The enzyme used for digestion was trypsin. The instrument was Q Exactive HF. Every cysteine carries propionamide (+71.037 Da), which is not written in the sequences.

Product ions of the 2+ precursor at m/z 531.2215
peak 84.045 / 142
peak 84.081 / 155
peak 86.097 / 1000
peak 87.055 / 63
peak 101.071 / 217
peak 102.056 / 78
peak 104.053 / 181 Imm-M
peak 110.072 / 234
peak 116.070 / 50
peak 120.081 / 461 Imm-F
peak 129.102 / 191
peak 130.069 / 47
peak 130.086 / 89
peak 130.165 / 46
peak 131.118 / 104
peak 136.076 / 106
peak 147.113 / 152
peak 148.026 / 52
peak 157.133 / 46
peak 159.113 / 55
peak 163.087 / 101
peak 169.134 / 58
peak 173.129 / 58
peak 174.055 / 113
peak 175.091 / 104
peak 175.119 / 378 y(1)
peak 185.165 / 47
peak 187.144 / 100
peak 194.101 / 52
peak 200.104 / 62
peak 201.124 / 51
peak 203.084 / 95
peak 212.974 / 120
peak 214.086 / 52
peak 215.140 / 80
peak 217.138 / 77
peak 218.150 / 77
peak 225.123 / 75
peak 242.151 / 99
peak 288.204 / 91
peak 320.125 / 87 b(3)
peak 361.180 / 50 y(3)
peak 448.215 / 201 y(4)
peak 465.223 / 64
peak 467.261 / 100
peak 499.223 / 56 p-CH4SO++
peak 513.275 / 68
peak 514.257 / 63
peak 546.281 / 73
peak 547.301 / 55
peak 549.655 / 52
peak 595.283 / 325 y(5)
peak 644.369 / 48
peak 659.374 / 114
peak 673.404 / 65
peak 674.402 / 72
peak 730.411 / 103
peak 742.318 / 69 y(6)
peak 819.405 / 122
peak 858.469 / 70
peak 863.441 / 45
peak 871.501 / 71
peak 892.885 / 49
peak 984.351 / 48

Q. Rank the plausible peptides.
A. GDFM(ox)FSADR (very strong)